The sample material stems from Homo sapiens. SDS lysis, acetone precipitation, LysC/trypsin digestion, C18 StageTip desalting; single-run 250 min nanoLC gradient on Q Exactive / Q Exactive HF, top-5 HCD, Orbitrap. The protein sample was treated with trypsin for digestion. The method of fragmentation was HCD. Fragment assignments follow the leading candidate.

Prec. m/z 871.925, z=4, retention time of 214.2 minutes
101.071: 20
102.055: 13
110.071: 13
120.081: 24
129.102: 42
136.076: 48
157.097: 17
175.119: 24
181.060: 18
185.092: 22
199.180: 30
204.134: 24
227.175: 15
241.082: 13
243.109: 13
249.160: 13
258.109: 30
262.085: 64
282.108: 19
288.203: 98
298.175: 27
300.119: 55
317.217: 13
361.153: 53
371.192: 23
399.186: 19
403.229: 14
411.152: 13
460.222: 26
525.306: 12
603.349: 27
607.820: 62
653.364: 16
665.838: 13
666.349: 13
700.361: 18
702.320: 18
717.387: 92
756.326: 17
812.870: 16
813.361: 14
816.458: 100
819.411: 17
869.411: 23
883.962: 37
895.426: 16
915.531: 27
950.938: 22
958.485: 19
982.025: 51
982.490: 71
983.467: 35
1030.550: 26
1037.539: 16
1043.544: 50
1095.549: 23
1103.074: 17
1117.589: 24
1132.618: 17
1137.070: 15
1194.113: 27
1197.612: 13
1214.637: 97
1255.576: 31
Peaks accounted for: 175.119 is y1 +R, 288.203 is y2 +L, 403.229 is y3 +D, 603.349 is y5 +SL, 717.387 is y6 +N, 816.458 is y7 +V, 915.531 is y8 +V, 1030.550 is y9 +D, 1117.589 is y10 +S, 1214.637 is y11 +P, 607.820 is y11(2+), 262.085 is b2 +NM(+15.99), 361.153 is b3 +V, 460.222 is b4 +V, 702.320 is b6 +NQ, 756.326 is b13(2+), 812.870 is b14(2+) +I, 869.411 is b15(2+) +I, 950.938 is b16(2+) +Y, 700.361 is y6-17, 1197.612 is y11-17, 157.097 is int. PS-28, 185.092 is int. PS, 199.180 is int. II-28, 227.175 is int. II, 243.109 is int. NQ, 258.109 is int. QE, 282.108 is int. PSD-18, 300.119 is int. PSD, 371.192 is int. IQE, 399.186 is int. PSDV, 101.071 is Q immonium, 102.055 is E immonium, 110.071 is H immonium, 136.076 is Y immonium
Putative peptide: NM(+15.99)VVNQAQSC(+57.02)PEHIIYIQEPSDVVNSLDLR
Assignment confidence: 99%
Other possibilities: none in contention
Monoisotopic mass: 3483.6763 Da; Intensity explained: 63%; Measured neutral mass: 3483.671 Da